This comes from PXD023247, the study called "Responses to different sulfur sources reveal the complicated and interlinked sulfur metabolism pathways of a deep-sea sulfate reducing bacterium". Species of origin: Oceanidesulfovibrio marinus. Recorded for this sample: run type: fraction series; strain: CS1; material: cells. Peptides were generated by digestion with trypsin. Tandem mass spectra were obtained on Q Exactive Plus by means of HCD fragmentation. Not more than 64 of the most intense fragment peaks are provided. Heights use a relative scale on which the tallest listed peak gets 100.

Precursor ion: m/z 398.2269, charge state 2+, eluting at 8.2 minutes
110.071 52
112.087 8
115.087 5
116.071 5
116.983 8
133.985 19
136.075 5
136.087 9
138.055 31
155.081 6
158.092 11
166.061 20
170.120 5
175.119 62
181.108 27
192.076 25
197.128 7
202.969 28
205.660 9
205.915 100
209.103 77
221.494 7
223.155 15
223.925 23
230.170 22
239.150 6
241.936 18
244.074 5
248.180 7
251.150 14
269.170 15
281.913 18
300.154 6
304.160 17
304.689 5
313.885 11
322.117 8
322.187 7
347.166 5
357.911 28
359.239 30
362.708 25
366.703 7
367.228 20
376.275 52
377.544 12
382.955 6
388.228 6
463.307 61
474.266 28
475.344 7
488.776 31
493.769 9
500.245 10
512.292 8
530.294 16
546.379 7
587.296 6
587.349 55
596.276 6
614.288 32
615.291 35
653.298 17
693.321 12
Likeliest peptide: AHIDALR
Confidence in the match: confident
Chemical formula: C34H58N12O10; Calculated mass: 794.4399 Da; Mass error: -0.8 ppm; Intensity explained: 31%; Backbone bonds with an ion: 5 of 6; Observed mass: 794.439 Da
Marked peaks:
110.071: immonium H
112.087: immonium R-17
158.092: y1-17
175.119: y1
181.108: a2
209.103: b2
300.154: IDA internal
322.187: b3
359.239: y3
362.708: y6^2
474.266: y4
587.349: y5